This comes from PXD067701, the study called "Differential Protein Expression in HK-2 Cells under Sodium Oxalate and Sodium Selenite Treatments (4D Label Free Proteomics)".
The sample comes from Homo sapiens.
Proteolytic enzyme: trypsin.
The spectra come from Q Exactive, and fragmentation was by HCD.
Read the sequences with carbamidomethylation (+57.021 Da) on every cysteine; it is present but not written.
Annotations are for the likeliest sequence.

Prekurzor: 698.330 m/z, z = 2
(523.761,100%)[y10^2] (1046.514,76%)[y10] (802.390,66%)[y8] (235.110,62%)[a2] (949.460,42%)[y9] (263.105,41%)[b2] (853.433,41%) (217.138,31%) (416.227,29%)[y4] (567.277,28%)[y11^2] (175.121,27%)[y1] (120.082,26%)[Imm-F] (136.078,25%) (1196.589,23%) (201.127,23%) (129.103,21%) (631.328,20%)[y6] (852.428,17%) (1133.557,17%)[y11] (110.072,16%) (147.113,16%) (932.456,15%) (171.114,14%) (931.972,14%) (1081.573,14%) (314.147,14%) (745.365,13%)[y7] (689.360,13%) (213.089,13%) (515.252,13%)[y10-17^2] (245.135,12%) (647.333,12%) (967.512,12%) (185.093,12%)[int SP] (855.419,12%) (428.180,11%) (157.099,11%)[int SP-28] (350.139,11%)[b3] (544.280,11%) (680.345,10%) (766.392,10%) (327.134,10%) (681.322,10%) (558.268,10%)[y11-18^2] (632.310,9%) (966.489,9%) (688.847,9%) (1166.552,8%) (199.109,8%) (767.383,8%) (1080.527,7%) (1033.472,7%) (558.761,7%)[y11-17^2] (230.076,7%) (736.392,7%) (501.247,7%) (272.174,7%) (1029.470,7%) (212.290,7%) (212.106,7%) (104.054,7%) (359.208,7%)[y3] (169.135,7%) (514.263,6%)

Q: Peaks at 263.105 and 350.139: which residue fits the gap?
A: Here the gap is 87.034, a match for serine (S) with its residue mass of 87.032.

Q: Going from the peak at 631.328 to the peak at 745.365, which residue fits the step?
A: A difference of 114.037 is observed; it matches asparagine (N), residue mass 114.043.

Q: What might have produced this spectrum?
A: DFSPFGNSQGPSR - 99%

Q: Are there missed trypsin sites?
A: Missed sites: 0.